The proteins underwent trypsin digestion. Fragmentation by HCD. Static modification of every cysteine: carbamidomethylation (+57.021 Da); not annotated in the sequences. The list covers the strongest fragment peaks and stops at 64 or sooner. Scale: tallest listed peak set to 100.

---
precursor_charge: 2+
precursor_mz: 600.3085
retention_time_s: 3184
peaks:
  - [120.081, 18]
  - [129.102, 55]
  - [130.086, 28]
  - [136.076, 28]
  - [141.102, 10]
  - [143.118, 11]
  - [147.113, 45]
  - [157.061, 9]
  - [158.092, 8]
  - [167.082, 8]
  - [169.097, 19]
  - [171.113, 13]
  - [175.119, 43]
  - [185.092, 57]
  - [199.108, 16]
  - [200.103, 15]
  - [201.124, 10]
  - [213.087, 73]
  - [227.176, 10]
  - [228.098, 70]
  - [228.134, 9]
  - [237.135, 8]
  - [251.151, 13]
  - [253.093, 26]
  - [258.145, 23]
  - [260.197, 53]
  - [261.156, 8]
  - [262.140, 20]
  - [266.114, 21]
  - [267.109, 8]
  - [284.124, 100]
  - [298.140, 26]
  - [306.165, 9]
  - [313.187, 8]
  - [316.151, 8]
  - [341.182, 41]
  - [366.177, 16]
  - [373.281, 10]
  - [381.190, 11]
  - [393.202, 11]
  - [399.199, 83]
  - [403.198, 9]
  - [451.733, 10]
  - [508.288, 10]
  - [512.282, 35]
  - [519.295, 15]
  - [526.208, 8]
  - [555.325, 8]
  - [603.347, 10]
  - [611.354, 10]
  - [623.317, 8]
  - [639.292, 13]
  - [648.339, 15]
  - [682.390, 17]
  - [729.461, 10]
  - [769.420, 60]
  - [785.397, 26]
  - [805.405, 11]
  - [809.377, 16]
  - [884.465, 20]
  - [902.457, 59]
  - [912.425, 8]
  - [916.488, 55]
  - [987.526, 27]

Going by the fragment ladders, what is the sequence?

With a charge of 2+, the precursor at m/z 600.3085 amounts to 1198.602 Da as a neutral molecule.

The y ladder begins at 19.018 (water plus a proton) and is read from the C-terminus:
y1 147.113: +128.095 = K
y2 262.140: +115.027 = D
y3 399.199: +137.059 = H
y4 512.282: +113.083 = L/I
y5 611.354: +99.072 = V
y6 682.390: +71.036 = A
y7 769.420: +87.030 = S
y8 916.488: +147.068 = F
y9 987.526: +71.038 = A
Gap from the last y ion to MH+: 212.08 = perhaps D + P (order unknown)

b-ion ladder, read starting at the N-terminus, from a single proton (1.007):
b2 213.087: +212.080 = perhaps D + P (order unknown)
b3 284.124: +71.037 = A

From these steps alone: [212.080]AFSAVLHDK. Mass does not tell L from I, so L stands for either.

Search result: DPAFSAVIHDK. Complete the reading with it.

- DP: calculated 212.080, observed 212.080
Its calculated mass is 1198.598 Da, and the precursor gives 1198.602.

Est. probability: 0.99
What each peak is: 147.113 = y1 +K, 262.140 = y2 +D, 399.199 = y3 +H, 512.282 = y4 +I, 611.354 = y5 +V, 682.390 = y6 +A, 769.420 = y7 +S, 916.488 = y8 +F, 987.526 = y9 +A, 213.087 = b2 +DP, 284.124 = b3 +A, 129.102 = y1-H2O, 130.086 = y1-NH3, 381.190 = y3-H2O, 266.114 = b3-H2O, 185.092 = a2, 141.102 = int(PA-CO), 143.118 = int(AV-CO), 169.097 = int(PA), 171.113 = int(AV), 251.151 = int(IH), 253.093 = int(HD), 258.145 = int(SAV), 366.177 = int(IHD), 403.198 = int(PAFS), 120.081 = immonium F